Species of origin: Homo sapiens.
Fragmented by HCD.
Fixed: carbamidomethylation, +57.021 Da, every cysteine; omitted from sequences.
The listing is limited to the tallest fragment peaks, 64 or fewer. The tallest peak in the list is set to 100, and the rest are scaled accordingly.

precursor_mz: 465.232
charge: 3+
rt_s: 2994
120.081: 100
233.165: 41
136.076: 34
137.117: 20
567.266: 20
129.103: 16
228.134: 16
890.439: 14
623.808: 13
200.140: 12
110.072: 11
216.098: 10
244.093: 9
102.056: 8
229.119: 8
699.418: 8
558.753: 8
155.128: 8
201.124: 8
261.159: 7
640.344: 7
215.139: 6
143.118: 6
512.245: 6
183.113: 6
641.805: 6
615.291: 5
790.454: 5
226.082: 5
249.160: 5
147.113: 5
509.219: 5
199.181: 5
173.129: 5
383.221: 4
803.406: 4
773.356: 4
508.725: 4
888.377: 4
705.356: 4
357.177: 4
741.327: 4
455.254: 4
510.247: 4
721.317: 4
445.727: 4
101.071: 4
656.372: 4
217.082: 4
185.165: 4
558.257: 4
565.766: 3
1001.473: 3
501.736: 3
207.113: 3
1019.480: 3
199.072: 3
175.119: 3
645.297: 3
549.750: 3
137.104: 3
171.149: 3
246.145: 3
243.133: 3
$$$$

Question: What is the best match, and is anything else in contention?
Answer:
1. FLNESYKHEQV [very high, 99%]

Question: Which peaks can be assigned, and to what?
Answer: imm. F (120.081); a2 (233.165); imm. Y (136.076); y9++ (567.266); y2-H2O (228.134); y7 (890.439); y10++ (623.808); imm. H (110.072); internal NE-CO (216.098); internal NE (244.093); imm. E (102.056); y2-NH3 (229.119); y9-NH3++ (558.753); b2 (261.159); y5 (640.344); y4 (512.245); y10-NH3++ (615.291); internal NE-H2O (226.082); y6 (803.406); y3-H2O (357.177); b8++ (510.247); y7++ (445.727); imm. Q (101.071); internal ES (217.082); y9-H2O++ (558.257); b9-H2O++ (565.766); b8-H2O (1001.473); b8-NH3++ (501.736); b8 (1019.480); internal ES-H2O (199.072); y2 (246.145)

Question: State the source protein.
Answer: Prostatic acid phosphatase (ACP3, P15309), residues 92 to 102.

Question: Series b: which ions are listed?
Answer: b2 and b8.

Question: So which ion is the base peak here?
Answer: Ion: imm. F. m/z: 120.081. Corresponds to the immonium ion of phenylalanine.

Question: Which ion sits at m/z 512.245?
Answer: Peak m/z 512.245 -> y4: the last 4 residues (HEQV), charge 1+.